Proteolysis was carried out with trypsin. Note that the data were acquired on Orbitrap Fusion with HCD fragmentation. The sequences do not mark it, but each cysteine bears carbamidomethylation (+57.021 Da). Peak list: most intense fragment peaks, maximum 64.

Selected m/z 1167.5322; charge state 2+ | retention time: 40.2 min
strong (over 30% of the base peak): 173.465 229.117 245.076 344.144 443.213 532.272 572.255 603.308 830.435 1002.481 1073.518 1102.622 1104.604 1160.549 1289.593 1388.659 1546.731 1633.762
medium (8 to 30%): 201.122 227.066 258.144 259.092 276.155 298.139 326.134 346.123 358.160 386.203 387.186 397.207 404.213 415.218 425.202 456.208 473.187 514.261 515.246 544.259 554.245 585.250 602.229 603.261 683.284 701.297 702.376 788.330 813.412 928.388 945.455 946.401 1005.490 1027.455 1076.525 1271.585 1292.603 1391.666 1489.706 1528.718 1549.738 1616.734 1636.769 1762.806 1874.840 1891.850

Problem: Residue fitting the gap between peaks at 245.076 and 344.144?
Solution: Taking the difference yields 99.068, in agreement with valine (V), residue mass 99.068.

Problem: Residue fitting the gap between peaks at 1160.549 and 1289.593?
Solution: The spacing comes out at 129.044. That corresponds to glutamate (E), residue mass 129.043.

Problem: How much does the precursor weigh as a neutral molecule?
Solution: 2333.050 Da, found by subtracting 1.00728 from the m/z and multiplying the difference by 2.

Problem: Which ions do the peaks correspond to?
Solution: y2 +EK (276.155); y3 +Q (404.213); y4 +Q (532.272); y5 +A (603.308); y6 +V (702.376); y7 +Q (830.435); y8 +D (945.455); y9 +G (1002.481); y10 +A (1073.518); y11 +S (1160.549); y12 +E (1289.593); y13 +V (1388.659); y14 +T (1489.706); y15 +G (1546.731); y16 +S (1633.762); y17 +E (1762.806); y18 +E (1891.850); b2 +ED (245.076); b3 +V (344.144); b4 +V (443.213); b5 +E (572.255); b6 +E (701.297); b7 +S (788.330); b9 +GT (946.401); y2-H2O (258.144); y3-H2O (386.203); y3-NH3 (387.186); y4-H2O (514.261); y4-NH3 (515.246); y7-NH3 (813.412); y12-H2O (1271.585); y15-H2O (1528.718); y16-NH3 (1616.734); b2-H2O (227.066); b3-H2O (326.134); b4-H2O (425.202); b5-H2O (554.245); b6-H2O (683.284); b9-H2O (928.388); b10-H2O (1027.455); a4 (415.218); a5 (544.259); int TV (201.122); int VE (229.117); int EE (259.092); int EES (346.123); int VEE (358.160)

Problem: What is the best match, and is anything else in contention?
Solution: EDVVEESGTVESAGDQVAQQEK
Estimated confidence: confident
Next best: none in contention